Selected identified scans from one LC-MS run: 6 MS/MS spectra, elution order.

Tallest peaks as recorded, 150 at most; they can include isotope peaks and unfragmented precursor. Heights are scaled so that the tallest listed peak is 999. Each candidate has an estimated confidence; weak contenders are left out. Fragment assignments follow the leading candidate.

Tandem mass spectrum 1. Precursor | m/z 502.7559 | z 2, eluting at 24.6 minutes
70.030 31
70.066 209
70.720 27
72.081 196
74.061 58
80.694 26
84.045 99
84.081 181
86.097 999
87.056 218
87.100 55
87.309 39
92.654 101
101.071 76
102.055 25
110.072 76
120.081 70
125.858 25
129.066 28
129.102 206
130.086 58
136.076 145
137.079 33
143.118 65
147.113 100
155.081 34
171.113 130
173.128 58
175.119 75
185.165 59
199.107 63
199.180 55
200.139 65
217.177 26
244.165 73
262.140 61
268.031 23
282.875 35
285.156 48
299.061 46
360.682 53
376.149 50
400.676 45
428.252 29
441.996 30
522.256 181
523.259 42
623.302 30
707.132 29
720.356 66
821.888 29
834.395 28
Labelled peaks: 147.113: y1 +K, 262.140: y2 +D, 522.256: y4 +PY, 623.302: y5 +T, 720.356: y6 +P, 360.682: y6^2, 834.395: y7 +N, 171.113: b2 +IG, 285.156: b3 +N, 129.102: y1-H2O, 130.086: y1-NH3, 143.118: a2, 199.107: PT internal, 376.149: PYD internal, 70.066: imm(P), 74.061: imm(T), 84.081: imm(K-NH3), 86.097: imm(L/I), 87.056: imm(N), 136.076: imm(Y), 87.100: imm(L/I) 13C, 137.079: imm(Y) 13C, 523.259: y4 13C
First choice: IGNPTPYDK
Match confidence: confident, 99%
Modified residues: none
Error: -0.2 ppm
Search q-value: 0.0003

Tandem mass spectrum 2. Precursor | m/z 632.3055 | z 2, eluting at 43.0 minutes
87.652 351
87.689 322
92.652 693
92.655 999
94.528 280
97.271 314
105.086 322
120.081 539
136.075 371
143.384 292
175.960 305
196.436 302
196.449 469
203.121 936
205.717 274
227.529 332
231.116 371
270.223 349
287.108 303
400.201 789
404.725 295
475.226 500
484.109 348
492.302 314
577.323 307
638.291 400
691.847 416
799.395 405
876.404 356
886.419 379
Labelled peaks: 799.395: y8, 400.201: y8^2, 886.419: y9 +S, 231.116: b2 +MV, 203.121: a2, 120.081: imm(F)
First choice: MVFSPADGSQPK
Match confidence: fairly confident, 90%
Modified residues: none
Error: -0.1 ppm
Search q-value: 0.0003

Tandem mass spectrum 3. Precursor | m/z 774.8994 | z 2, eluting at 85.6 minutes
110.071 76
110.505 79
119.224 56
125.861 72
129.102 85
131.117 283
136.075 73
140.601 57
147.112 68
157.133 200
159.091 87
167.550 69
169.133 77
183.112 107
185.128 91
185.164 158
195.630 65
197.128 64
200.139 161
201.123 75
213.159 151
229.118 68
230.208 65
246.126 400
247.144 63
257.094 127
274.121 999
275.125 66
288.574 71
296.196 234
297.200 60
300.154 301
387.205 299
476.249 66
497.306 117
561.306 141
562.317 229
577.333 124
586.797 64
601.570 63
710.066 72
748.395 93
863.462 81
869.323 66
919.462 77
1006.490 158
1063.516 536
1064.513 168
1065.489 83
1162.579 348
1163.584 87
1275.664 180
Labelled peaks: 147.112: y1 +K, 562.317: y6, 748.395: y7 +W, 919.462: y9 +GN, 1006.490: y10 +S, 1063.516: y11 +G, 1162.579: y12 +V, 1275.664: y13 +I, 274.121: b2 +IC(+57.02), 387.205: b3 +I, 129.102: y1-H2O, 200.139: y2-H2O, 201.123: y2-NH3, 246.126: a2, 157.133: IA-CO internal, 185.128: IA internal, 185.164: IV-CO internal, 213.159: IV internal, 159.091: imm(W), 275.125: b2 13C, 1064.513: y11 13C, 1163.584: y12 13C
First choice: IC(+57.02)IVGSGNWGSSIAK
Match confidence: confident, 99%
Modified residues: carbamidomethylation on C2
Error: +4.9 ppm
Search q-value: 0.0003

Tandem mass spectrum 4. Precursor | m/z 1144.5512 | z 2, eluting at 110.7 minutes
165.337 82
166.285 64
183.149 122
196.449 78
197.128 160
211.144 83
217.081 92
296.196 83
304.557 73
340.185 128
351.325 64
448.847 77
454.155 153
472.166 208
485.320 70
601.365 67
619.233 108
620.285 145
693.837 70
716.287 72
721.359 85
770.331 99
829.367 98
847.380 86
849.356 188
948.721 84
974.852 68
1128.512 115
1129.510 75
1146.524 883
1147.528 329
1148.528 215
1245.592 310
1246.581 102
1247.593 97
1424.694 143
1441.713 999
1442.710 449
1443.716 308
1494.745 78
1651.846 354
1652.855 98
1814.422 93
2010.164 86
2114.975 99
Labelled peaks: 620.285: y5, 849.356: y7 +ND, 1146.524: y10 +PTV, 1245.592: y11 +V, 1441.713: y13 +PV, 721.359: y13^2, 1651.846: y15 +PI, 217.081: b2 +ES, 847.380: b8, 1128.512: y10-H2O, 1424.694: y13-NH3, 472.166: b5-H2O, 619.233: b6-H2O, 716.287: b7-H2O, 829.367: b8-H2O, 183.149: PI-CO internal, 197.128: PV internal, 211.144: PI internal, 296.196: PVV internal, 1129.510: y10-H2O 13C, 1147.528: y10 13C, 1148.528: y10 13C2, 1442.710: y13 13C, 1443.716: y13 13C2, 1652.855: y15 13C
First choice: ESGTDFPIPVVPTVNDNETEK
Match confidence: fairly confident, 90%
Modified residues: none
Error: +1.0 ppm
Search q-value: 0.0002

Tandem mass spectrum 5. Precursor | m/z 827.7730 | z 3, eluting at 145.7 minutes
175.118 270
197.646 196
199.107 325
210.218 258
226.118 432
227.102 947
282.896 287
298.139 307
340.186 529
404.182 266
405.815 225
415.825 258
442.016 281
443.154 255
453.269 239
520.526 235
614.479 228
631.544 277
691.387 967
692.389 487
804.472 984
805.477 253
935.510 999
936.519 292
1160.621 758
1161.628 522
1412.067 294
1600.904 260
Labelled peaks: 175.118: y1 +R, 691.387: y6, 804.472: y7 +L, 935.510: y8 +M, 1160.621: y10 +PQ, 340.186: b3 +ELP, 199.107: TP internal, 226.118: PQ internal, 227.102: PE internal, 298.139: PEA internal, 453.269: LPEL internal, 692.389: y6 13C, 805.477: y7 13C, 936.519: y8 13C, 1161.628: y10 13C
First choice: ELPELILDTPEAPQMLGQFIAR
Match confidence: fairly confident, 90%
Modified residues: none
Error: -0.5 ppm
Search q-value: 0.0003

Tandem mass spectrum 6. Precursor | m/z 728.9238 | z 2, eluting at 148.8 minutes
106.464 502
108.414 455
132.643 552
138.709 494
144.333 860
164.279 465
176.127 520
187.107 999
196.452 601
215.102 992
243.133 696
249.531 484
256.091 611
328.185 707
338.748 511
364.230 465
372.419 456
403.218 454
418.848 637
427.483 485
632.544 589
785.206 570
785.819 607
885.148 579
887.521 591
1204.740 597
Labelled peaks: 887.521: y8, 215.102: b2 +DV, 328.185: b3 +L, 187.107: a2
First choice: DVLEIGALWSILK
Match confidence: fairly confident, 90%
Modified residues: none
Error: -0.5 ppm
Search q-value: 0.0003

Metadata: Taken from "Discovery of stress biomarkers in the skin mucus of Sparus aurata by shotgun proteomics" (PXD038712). Source species: Sparus aurata. The sample: material: skin mucus; treatment: hypoxia. Proteins were subjected to digestion with trypsin. Run on Q Exactive.